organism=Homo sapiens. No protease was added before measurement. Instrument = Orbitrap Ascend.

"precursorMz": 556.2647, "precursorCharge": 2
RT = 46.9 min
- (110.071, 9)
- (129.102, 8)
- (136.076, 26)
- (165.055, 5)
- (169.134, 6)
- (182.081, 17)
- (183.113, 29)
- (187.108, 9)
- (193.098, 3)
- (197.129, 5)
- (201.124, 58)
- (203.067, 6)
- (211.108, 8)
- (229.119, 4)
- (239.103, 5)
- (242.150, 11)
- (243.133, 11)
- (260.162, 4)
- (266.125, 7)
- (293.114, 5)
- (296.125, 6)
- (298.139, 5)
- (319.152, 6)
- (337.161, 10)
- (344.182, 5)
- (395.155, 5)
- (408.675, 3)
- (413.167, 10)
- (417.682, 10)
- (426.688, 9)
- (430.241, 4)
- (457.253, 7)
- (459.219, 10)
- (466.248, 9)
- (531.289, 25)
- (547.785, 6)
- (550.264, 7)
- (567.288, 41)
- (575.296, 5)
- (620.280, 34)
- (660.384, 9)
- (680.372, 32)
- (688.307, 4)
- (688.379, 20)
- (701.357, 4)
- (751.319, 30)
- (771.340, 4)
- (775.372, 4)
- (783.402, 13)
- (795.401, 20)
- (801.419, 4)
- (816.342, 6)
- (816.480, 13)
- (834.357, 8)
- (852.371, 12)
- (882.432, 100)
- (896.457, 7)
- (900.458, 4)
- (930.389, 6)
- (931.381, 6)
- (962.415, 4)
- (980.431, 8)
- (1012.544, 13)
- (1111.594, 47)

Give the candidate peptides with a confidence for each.
- HQAPGEMTQL (very strong)

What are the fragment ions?
y2 at 260.162, y7 at 775.372, b2 at 266.125, b3 at 337.161, b6 at 620.280, b7 at 751.319, b8 at 852.371, b8++ at 426.688, b9 at 980.431, y2-H2O at 242.150, y2-NH3 at 243.133, y3-NH3 at 344.182, b3-H2O at 319.152, b8-H2O at 834.357, b8-H2O++ at 417.682, b9-H2O at 962.415, immonium H at 110.071
Probably mixed in: EVSDLTRQY/2 at m/z 555.78, with y1 at 182.081, b2 at 229.119, y4 at 567.288, y5 at 680.372, y6 at 795.401, y7 at 882.432